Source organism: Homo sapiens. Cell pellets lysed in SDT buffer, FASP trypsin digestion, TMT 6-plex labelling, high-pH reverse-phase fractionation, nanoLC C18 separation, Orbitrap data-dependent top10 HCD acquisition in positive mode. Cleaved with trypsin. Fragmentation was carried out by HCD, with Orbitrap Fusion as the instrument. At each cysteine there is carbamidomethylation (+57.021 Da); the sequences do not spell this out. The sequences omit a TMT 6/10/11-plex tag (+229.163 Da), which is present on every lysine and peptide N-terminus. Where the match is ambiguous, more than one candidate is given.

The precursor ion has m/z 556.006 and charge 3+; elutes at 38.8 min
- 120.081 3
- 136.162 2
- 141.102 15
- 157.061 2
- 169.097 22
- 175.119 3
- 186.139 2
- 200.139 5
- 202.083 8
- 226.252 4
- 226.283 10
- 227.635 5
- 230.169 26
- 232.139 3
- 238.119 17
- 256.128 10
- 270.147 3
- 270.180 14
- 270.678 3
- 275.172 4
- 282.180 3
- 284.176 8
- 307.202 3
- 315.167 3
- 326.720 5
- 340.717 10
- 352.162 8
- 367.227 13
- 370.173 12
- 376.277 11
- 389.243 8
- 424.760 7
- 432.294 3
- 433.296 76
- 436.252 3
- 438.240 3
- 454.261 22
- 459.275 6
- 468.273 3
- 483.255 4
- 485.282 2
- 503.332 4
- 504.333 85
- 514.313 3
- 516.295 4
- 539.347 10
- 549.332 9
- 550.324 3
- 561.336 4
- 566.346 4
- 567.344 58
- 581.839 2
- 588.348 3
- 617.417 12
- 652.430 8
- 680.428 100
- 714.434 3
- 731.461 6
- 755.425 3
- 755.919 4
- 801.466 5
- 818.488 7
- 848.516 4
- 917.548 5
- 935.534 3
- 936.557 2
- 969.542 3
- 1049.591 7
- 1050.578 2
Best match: HSLLPASNLAGK
Est. probability: 0.99
PTMs: only the fixed ones
Calculated monoisotopic mass: 1664.9979 Da
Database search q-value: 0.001
From protein: Isoform 2 of Ribonucleoprotein PTB-binding 1 (RAVER1, Q8IY67-2)
Location: 513-524
Taxon: Homo sapiens
Precursor neutral mass: 1664.996 Da
Residues the ladder does not order: none
Peak labels: 376.277: y1 | 433.296: y2 | 504.333: y3 | 617.417: y4 | 731.461: y5 | 818.488: y6 | 367.227: b1 | 454.261: b2 | 227.635: b2++ | 567.344: b3 | 284.176: b3++ | 680.428: b4 | 340.717: b4++ | 389.243: b5++ | 848.516: b6 | 424.760: b6++ | 468.273: b7++ | 1049.591: b8 | 581.839: b9++ | 714.434: y5-NH3 | 801.466: y6-NH3 | 969.542: y8-NH3 | 485.282: y8-NH3++ | 436.252: b2-H2O | 549.332: b3-H2O | 275.172: b3-H2O++ | 917.548: b7-H2O | 459.275: b7-H2O++ | 516.295: b8-H2O++ | 539.347: a3 | 652.430: a4 | 550.324: prec-NH3+++ | 141.102: PA-CO internal | 169.097: PA internal | 202.083: SN internal | 238.119: PAS-H2O internal | 256.128: PAS internal | 282.180: LPA internal | 315.167: SNL internal | 370.173: PASN internal | 483.255: PASNL internal | 230.169: intact tag